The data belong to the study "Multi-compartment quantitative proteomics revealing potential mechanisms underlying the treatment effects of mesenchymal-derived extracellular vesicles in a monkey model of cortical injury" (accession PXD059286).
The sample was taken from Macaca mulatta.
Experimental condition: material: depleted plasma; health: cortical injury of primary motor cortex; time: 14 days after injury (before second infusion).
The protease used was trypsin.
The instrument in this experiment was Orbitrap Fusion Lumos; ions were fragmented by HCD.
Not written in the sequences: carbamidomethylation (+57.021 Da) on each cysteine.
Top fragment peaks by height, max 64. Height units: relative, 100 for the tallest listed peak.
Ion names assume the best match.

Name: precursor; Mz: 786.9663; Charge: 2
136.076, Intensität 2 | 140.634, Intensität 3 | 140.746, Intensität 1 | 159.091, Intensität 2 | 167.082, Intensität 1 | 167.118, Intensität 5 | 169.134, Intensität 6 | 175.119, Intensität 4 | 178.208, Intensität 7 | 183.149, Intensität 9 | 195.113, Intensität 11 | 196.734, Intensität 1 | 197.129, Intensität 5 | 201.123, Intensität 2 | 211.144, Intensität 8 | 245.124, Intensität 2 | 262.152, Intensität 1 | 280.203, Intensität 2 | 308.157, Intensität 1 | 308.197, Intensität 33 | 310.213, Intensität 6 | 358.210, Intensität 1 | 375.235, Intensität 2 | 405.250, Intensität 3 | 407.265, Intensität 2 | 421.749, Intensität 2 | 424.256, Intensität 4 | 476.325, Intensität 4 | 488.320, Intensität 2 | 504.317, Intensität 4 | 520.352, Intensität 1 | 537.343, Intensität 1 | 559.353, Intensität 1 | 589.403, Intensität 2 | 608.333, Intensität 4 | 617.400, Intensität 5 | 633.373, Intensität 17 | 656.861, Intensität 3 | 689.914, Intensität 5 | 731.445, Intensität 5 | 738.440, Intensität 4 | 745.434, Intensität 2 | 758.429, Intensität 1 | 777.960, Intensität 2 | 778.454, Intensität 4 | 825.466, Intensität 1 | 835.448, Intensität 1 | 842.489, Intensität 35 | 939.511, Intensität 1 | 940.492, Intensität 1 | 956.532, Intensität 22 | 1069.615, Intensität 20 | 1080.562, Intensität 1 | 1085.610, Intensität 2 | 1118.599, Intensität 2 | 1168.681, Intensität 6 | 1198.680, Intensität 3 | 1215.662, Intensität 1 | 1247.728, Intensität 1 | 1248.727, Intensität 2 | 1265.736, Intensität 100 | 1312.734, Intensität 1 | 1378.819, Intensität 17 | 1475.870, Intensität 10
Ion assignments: [(175.119, "y1"), (262.152, "y2"), (375.235, "y3"), (488.320, "y4"), (559.353, "y5"), (745.434, "y6"), (842.489, "y7"), (421.749, "y7²⁺"), (956.532, "y8"), (1069.615, "y9"), (1168.681, "y10"), (1265.736, "y11"), (633.373, "y11²⁺"), (1378.819, "y12"), (689.914, "y12²⁺"), (1475.870, "y13"), (738.440, "y13²⁺"), (195.113, "b2"), (308.197, "b3"), (405.250, "b4"), (504.317, "b5"), (617.400, "b6"), (731.445, "b7"), (1085.610, "b10"), (245.124, "y2-NH3"), (358.210, "y3-NH3"), (825.466, "y7-NH3"), (939.511, "y8-NH3"), (1247.728, "y11-H2O"), (167.118, "a2"), (280.203, "a3"), (476.325, "a5"), (589.403, "a6"), (777.960, "precursor-H2O²⁺"), (778.454, "precursor-NH3²⁺"), (169.134, "PV-CO internal"), (183.149, "PL-CO internal"), (197.129, "PV internal"), (201.123, "LS internal"), (211.144, "PL internal"), (310.213, "LPV internal"), (407.265, "PLPV internal"), (424.256, "PVLN internal"), (520.352, "PLPVL internal"), (159.091, "imm. W"), (1248.727, "y11-H2O+i")]
Best hit: PPLPVLNPWALLSR - 0.99
Elemental formula: C76H121N19O17 | Monoisotopic mass: 1571.9188 Da | Precursor error: -0.5 ppm | Backbone bonds with an ion: 13 of 13 | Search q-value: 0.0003 | Order not shown by the fragments: none